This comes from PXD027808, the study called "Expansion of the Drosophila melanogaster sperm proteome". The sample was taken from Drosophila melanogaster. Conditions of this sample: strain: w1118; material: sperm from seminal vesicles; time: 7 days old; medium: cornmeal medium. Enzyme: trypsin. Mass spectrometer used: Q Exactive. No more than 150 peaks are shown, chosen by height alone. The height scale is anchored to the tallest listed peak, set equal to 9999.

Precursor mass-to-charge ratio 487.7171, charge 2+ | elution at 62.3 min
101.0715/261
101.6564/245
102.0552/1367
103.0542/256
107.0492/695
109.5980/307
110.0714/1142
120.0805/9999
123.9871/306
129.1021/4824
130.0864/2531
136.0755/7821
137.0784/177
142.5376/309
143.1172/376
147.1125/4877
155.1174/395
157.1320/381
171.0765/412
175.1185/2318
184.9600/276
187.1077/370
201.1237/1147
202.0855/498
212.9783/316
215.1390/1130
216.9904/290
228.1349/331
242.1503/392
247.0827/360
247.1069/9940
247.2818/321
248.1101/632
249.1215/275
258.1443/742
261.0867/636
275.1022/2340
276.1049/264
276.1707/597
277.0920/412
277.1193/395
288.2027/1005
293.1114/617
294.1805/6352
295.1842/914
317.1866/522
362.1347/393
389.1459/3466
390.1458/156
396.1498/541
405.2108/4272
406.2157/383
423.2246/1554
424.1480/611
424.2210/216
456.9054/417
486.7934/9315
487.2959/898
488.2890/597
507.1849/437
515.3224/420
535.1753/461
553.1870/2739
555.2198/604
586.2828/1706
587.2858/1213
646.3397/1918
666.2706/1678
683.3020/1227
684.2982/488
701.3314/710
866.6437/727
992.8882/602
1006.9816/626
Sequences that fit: {"[-17.0265]-QYNYEFK": "99%"}
Modified residues: cyclisation to pyroglutamate on the N-terminus
Molecular formula: C47H59N9O14
Precursor mass error: +1.5 ppm
Matched intensity: 63%
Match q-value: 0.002
Protein's organism: Drosophila melanogaster
Residues whose order the peaks leave open: Q1-Y2
Fragment matches: 101.0715 imm Q, 102.0552 imm E, 120.0805 imm F, 129.1021 y(1)-H2O, 130.0864 y(1)-NH3, 136.0755 imm Y, 137.0784 imm Y isotope, 147.1125 y(1), 247.1069 a(2), 248.1101 a(2) isotope, 249.1215 EF-CO internal, 275.1022 b(2), 276.1049 b(2) isotope, 276.1707 y(2)-H2O, 277.1193 EF internal, 293.1114 YE internal, 294.1805 y(2), 295.1842 y(2) isotope, 389.1459 b(3), 390.1458 b(3) isotope, 405.2108 y(3)-H2O, 406.2157 y(3)-H2O isotope, 423.2246 y(3), 535.1753 b(4)-NH3, 586.2828 y(4), 587.2858 y(4) isotope, 683.3020 y(5)-NH3